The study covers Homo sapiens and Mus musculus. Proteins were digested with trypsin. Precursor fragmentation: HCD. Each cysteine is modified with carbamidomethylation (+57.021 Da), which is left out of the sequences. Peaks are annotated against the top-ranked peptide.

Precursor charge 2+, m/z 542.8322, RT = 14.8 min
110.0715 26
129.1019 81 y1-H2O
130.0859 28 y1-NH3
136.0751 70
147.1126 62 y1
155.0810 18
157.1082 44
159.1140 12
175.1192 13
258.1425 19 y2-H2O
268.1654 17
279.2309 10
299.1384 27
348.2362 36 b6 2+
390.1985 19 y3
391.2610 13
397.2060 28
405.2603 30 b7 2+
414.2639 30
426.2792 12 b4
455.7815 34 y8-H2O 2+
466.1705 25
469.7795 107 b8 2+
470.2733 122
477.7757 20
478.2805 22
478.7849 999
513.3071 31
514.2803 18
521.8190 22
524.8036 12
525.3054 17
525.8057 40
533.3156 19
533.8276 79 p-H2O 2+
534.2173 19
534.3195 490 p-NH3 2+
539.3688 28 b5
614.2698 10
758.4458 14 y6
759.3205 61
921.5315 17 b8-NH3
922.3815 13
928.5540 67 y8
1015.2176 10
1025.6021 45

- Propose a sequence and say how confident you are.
  RGLVLRNEK [99%]

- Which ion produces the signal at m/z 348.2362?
  m/z 348.2362, ion b6 2+, the first 6 residues (RGLVLR), charge 2+.

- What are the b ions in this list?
  b4, b5, b6, b7 and b8.

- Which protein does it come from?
  ATP-dependent 6-phosphofructokinase, liver type (PFKL, P17858, Homo sapiens), residues 621 to 629 (other genes whose proteins hold it: 3).